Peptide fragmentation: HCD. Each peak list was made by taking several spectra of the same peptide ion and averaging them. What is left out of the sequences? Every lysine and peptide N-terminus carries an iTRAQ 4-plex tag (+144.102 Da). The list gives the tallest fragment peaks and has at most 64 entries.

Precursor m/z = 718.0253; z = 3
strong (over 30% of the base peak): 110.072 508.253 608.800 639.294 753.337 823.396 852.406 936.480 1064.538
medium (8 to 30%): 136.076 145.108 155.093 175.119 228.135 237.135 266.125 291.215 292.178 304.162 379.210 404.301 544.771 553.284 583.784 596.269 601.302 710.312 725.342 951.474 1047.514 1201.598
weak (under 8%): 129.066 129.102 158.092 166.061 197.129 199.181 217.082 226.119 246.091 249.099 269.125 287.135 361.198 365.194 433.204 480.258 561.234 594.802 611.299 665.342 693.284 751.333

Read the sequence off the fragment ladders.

The precursor has m/z 718.0253 and charge 3+, which gives a neutral mass of 2151.054 Da.

The y series is read from the C-terminus and starts from water plus a proton (19.018):
y1 175.119: +156.101 = R
y2 304.162: +129.043 = E
y3 433.204: +129.042 = E
y4 596.269: +163.065 = Y
y5 710.312: +114.043 = N
y6 823.396: +113.084 = L/I
y7 936.480: +113.084 = L/I
y8 1064.538: +128.058 = Q
y9 1201.598: +137.060 = H
Gap from the last y ion to MH+: 950.46 = an unassigned stretch

Start at 1.007 (a proton) and follow the b series from the N-terminus:
b1 292.178: +291.171 = F with the terminal +144.10
b2 379.210: +87.032 = S
b3 508.253: +129.043 = E
b4 639.294: +131.041 = M
b5 753.337: +114.043 = N
b6 852.406: +99.069 = V
b7 951.474: +99.068 = V

The sequence assigned to this spectrum is FSEMNVVHQILNYEER, and its computed mass is 2151.054 Da. Caveat: nothing in these steps tells L from I.

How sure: confident
Fragment ions:
| m/z | ion |
|---|---|
| 175.119 | y1 |
| 304.162 | y2 |
| 433.204 | y3 |
| 596.269 | y4 |
| 710.312 | y5 |
| 823.396 | y6 |
| 936.480 | y7 |
| 1064.538 | y8 |
| 1201.598 | y9 |
| 601.302 | y9^2 |
| 292.178 | b1 |
| 379.210 | b2 |
| 508.253 | b3 |
| 639.294 | b4 |
| 753.337 | b5 |
| 852.406 | b6 |
| 951.474 | b7 |
| 544.771 | b8^2 |
| 608.800 | b9^2 |
| 665.342 | b10^2 |
| 158.092 | y1-NH3 |
| 287.135 | y2-NH3 |
| 693.284 | y5-NH3 |
| 1047.514 | y8-NH3 |
| 361.198 | b2-H2O |
| 480.258 | a3 |
| 611.299 | a4 |
| 725.342 | a5 |
| 217.082 | int SE |
| 228.135 | int LN |
| 237.135 | int VH |
| 246.091 | int MN |
| 266.125 | int HQ |
| 365.194 | int VHQ |
| 110.072 | imm. H |
| 136.076 | imm. Y |
| 145.108 | intact tag |